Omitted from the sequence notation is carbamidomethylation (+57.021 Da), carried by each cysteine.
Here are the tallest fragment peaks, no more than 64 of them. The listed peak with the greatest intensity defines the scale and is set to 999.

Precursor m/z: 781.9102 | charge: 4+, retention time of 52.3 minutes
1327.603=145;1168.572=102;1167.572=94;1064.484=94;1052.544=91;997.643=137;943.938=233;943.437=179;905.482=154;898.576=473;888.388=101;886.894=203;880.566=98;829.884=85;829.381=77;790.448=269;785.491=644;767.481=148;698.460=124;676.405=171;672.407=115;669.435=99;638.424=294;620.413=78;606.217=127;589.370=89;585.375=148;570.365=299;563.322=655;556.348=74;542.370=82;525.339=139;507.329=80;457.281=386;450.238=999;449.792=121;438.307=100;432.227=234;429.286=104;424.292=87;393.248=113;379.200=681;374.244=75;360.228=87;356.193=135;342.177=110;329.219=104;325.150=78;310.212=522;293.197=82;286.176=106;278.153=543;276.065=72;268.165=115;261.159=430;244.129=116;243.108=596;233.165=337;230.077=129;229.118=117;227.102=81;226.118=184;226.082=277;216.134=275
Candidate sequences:
* LSKPVIFLVNQLDSDKCDFDNLIATMK - very strong, 99%
Intensity explained: 87%
Cleavages seen: 20 of 26
Order not shown by the fragments: L1-K3, P4-V5, S14-K16, M26-K27
Labelled peaks:
ion	m/z
internal SK	216.134
internal LD	229.118
internal DN	230.077
internal IF-CO	233.165
internal NQ	243.108
internal DK	244.129
internal IF	261.159
internal IAT-H2O	268.165
internal CD	276.065
y2	278.153
internal IAT	286.176
internal PVI	310.212
b3	329.219
internal VNQ	342.177
internal NQL	356.193
internal VIF	360.228
internal IFL	374.244
y3	379.200
b7++	393.248
y4-H2O	432.227
internal KPVI	438.307
b8++	449.792
y4	450.238
internal PVIF	457.281
b5-H2O	507.329
b5	525.339
b10++	556.348
y5	563.322
internal PVIFL	570.365
b6-H2O	620.413
b6	638.424
internal PVIFLV	669.435
y6	676.405
b7-H2O	767.481
b7	785.491
y7	790.448
y14++	829.381
y14++ iso1	829.884
b8-H2O	880.566
y15++	886.894
b8	898.576
y8	905.482
y16++	943.437
y16++ iso1	943.938
b9	997.643
y9	1052.544
y18++	1064.484
y10	1167.572
y10 iso1	1168.572
y11	1327.603

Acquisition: Protein digestion was performed with trypsin. Acquired on Q Exactive with HCD.